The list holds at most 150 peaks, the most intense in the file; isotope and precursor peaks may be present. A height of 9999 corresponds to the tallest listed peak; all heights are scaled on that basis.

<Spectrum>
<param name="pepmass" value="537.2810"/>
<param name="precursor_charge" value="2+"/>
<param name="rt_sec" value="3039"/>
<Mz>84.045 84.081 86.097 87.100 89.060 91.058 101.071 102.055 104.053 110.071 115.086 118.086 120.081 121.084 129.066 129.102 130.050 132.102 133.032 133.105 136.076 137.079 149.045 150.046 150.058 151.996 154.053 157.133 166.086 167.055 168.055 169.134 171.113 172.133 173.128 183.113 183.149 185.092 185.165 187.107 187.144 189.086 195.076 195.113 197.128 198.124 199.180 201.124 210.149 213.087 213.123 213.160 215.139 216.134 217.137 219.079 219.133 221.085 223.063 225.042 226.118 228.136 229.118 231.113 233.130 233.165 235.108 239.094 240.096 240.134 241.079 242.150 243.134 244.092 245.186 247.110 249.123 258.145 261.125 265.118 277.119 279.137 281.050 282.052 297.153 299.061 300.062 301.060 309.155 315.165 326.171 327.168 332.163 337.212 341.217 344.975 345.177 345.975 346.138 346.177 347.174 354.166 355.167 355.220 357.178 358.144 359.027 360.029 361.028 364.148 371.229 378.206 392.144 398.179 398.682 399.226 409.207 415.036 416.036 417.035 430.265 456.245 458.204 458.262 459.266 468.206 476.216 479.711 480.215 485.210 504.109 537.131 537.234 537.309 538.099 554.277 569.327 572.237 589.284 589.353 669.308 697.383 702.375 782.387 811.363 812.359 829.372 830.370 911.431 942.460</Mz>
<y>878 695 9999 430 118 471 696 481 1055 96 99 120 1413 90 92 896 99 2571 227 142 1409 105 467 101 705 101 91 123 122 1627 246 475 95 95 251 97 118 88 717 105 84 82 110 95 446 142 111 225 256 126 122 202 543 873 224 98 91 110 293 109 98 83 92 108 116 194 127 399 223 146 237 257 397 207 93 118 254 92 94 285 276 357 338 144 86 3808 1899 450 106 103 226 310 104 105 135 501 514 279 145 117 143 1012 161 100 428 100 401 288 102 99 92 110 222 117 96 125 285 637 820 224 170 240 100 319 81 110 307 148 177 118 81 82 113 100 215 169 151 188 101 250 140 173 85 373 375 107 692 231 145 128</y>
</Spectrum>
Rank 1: [Gln->pyro-Glu]-QELMSKEIL
Assignment confidence: 95%
Alternatives: none
Modifications: cyclisation to pyroglutamate on the N-terminus
Calculated monoisotopic mass: 1072.5474 Da
Intensity explained: 40%
Cleavages seen: 6 of 8
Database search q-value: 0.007
Protein's organism: Homo sapiens
Order not fixed by the main ion series: Q1-E2, K6-E7
Annotation: 86.097: immonium L/I, 132.102: y1, 104.053: immonium M, 354.166: b3, 84.045: a1, 101.071: immonium Q, 84.081: immonium K-NH3, 829.372: b7, 345.177: internal SKE, 102.055: immonium E, 87.100: immonium L/I isotope, 811.363: b7-H2O, 458.262: internal SKEI, 327.168: internal SKE-H2O, 476.216: internal MSKE, 589.353: y5, 241.079: b2, 830.370: b7 isotope, 326.171: a3, 572.237: b5, 355.167: b3 isotope, 347.174: internal MSK, 133.105: y1 isotope, 942.460: b8, 213.087: a2, 485.210: b4, 346.177: internal SKE isotope, 812.359: b7-H2O isotope, 332.163: internal LMS, 245.186: y2, 371.229: internal KEI, 702.375: y6-H2O, 459.266: internal SKEI isotope

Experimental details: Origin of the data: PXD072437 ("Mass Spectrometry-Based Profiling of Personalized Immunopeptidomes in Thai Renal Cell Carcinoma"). organism=Homo sapiens. Sample details: material: kidney tumour tissue; clinical group: renal cell carcinoma; extract: HLA class I immunopeptides (W6/32 immunoprecipitation); fraction: 5. The analysis was done without digesting the sample with a protease. MS used: Q Exactive HF.